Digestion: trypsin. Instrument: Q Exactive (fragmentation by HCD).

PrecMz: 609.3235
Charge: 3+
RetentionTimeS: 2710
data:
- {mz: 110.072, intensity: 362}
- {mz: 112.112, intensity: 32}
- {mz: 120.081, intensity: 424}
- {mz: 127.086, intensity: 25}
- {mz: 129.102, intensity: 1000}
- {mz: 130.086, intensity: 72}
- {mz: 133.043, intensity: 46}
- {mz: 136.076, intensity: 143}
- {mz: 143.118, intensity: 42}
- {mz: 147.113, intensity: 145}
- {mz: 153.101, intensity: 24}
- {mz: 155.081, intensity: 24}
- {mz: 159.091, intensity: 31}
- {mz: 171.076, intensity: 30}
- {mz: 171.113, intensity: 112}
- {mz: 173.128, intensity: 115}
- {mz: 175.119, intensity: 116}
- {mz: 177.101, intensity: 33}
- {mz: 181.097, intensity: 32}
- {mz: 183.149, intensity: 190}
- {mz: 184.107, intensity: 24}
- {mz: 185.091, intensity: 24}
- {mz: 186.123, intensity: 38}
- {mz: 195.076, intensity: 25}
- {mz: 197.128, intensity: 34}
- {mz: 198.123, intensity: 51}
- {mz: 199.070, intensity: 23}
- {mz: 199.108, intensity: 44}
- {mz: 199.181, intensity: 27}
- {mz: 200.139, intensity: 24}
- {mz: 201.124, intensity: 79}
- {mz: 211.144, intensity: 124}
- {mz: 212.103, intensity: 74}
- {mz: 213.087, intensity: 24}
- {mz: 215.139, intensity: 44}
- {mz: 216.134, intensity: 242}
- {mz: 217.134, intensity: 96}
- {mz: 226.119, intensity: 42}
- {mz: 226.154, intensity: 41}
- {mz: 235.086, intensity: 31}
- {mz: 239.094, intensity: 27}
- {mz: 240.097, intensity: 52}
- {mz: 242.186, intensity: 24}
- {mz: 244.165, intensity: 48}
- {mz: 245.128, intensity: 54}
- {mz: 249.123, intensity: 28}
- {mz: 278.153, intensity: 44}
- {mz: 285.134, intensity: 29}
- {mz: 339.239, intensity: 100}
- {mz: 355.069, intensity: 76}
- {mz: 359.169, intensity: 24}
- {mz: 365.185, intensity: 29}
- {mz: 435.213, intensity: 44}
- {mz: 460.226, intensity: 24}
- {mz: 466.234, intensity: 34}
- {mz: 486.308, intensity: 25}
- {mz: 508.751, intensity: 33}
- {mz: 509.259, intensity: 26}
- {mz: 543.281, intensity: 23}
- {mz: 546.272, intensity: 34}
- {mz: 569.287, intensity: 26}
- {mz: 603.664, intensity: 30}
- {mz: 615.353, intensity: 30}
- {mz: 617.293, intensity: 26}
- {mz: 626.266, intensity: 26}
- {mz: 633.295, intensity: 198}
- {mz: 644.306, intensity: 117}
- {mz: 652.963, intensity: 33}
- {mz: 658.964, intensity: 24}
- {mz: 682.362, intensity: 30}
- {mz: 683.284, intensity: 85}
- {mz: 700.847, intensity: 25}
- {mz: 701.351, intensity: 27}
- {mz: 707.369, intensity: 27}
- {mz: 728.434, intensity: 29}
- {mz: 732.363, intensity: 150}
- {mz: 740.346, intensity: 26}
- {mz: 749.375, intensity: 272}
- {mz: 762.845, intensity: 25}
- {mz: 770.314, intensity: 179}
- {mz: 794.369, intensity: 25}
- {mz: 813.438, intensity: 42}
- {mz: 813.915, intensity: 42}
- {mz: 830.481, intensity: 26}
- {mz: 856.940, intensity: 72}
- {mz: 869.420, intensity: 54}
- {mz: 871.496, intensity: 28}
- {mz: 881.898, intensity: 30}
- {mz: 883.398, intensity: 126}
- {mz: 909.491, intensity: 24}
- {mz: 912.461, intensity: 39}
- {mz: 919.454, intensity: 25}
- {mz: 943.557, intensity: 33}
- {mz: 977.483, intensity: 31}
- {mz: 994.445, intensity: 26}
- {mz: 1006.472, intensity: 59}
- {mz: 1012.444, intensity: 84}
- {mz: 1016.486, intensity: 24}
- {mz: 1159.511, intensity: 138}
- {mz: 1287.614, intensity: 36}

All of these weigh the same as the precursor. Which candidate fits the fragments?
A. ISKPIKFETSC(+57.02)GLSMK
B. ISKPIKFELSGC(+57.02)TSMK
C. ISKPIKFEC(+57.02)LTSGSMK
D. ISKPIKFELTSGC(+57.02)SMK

ISKPIKFELSGC(+57.02)TSMK, listed as B.

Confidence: confident
Fragment annotation: 120.081 [immonium F], 129.102 [y(1)-H2O], 130.086 [y(1)-NH3], 133.043 [immonium C(cam)], 147.113 [y(1)], 173.128 [a(2)], 201.124 [b(2)], 278.153 [y(2)], 339.239 [int KPI], 365.185 [y(3)], 466.234 [y(4)], 486.308 [int PIKF], 615.353 [int PIKFE], 626.266 [y(5)], 644.306 [y(11)(2+)], 683.284 [y(6)], 700.847 [y(12)(2+)], 701.351 [y(12)(2+) iso1], 728.434 [int PIKFEL], 749.375 [y(13)(2+)], 770.314 [y(7)], 856.940 [y(15)(2+)], 883.398 [y(8)], 943.557 [b(8)], 1012.444 [y(9)], 1159.511 [y(10)], 1287.614 [y(11)]